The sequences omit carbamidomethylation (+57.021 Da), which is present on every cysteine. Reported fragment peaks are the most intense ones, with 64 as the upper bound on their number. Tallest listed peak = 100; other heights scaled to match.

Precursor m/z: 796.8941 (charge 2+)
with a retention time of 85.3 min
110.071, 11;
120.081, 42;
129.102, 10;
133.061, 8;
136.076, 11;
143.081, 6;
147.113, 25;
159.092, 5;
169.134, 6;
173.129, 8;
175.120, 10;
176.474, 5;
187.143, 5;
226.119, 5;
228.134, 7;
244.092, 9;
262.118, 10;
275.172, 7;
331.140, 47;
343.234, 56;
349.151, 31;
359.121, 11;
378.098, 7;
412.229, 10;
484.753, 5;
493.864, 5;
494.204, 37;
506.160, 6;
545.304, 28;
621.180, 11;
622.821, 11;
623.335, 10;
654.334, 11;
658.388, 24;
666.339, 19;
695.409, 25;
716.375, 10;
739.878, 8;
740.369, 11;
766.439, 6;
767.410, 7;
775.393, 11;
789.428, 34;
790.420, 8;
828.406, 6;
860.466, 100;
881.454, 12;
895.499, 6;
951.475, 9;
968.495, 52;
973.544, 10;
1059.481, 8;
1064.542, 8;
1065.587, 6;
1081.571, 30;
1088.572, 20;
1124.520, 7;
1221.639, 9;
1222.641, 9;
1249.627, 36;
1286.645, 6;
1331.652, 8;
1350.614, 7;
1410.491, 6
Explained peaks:
  147.113 y1 +K
  275.172 y2 +Q
  412.229 y3 +H
  654.334 y5 +NQ
  767.410 y6 +L
  881.454 y7 +N
  968.495 y8 +S
  484.753 y8^2
  1081.571 y9 +L
  622.821 y10^2 +Y
  1331.652 y11 +S
  666.339 y11^2
  739.878 y12^2 +F
  262.118 b2 +(carb)-AF
  349.151 b3 +S
  129.102 y1-18
  951.475 y8-17
  1064.542 y9-17
  331.140 b3-18
  494.204 b4-18
  228.134 internal-NL
  110.071 imm H
  120.081 imm F
  136.076 imm Y
Peptide candidates: {"(carb)-AFSYLSNLNQHQK": "99%"}
Modifications: carbamylation on the N-terminus
Calculated mass: 1591.7743 Da
Error: -0.4 ppm
Explained intensity: 43%
Protein's organism: Homo sapiens
Measured neutral mass: 1591.774 Da
Residues the ladder does not order: N9-Q10
Probably mixed in: DQDM(ox)DIAMIEQLR [z=2] - y1 175.120, b2 244.092, b3 359.121, y4 545.304, b5 621.180, y5 658.388, y6 789.428, y7 860.466, y8 973.544, y9 1088.572

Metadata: Biological source: Homo sapiens. Experimental condition: strain: U2OS; extract: His10-SUMO-2 conjugate purification (denaturing). Digestion of the proteins employed trypsin. These are HCD spectra.